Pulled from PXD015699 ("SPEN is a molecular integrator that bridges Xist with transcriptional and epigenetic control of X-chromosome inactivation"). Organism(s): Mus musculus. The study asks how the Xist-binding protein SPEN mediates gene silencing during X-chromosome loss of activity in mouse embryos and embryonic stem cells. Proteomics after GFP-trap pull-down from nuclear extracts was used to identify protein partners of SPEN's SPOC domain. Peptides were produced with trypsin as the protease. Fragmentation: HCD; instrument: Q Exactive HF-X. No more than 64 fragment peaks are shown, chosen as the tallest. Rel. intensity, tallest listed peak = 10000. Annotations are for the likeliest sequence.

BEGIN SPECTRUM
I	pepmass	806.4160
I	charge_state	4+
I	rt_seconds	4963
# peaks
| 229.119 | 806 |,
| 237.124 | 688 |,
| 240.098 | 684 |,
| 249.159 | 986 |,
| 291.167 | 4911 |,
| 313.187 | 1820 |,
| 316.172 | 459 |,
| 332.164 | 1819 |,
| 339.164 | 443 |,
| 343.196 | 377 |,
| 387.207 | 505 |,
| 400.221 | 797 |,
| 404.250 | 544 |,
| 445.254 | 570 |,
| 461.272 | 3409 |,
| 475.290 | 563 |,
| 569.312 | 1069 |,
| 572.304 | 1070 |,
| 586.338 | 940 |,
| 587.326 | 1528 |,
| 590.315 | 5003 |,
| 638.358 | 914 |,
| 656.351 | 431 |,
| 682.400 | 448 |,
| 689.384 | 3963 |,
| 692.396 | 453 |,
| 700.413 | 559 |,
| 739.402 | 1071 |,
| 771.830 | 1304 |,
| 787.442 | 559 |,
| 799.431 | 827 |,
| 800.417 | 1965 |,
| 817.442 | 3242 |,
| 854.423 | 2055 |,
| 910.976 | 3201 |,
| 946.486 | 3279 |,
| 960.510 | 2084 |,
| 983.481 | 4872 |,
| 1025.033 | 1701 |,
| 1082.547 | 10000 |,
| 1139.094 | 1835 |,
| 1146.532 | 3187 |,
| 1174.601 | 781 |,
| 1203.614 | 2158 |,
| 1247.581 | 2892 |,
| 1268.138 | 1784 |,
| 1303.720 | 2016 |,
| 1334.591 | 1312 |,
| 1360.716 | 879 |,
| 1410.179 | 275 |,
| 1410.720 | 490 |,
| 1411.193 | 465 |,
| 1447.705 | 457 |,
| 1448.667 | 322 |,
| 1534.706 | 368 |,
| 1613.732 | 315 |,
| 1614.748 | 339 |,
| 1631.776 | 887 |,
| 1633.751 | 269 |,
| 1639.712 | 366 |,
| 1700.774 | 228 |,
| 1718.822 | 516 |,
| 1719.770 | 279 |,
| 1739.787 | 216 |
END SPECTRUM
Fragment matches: {"229.119": "internal EV", "291.167": "y3", "313.187": "b3", "400.221": "y8-H2O++", "404.250": "y4", "461.272": "y5", "572.304": "y6-H2O", "590.315": "y6", "689.384": "y7", "799.431": "y8-H2O", "800.417": "y8-NH3", "817.442": "y8", "910.976": "b16++", "946.486": "y9", "960.510": "b17++", "1025.033": "b18++", "1082.547": "b19++", "1139.094": "b20++", "1174.601": "y11", "1203.614": "b21++", "1303.720": "b11"}
Hits:
1) AQLIVGWRELHGPFSEVEDLEQVEGISGK, good
Formula: C144H224N38O46 | Monoisotopic mass: 3221.6357 Da | Error: -0.2 ppm | Matched intensity: 59% | Cleavages seen: 13 of 28 | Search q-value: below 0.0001 | Taxon: Mus musculus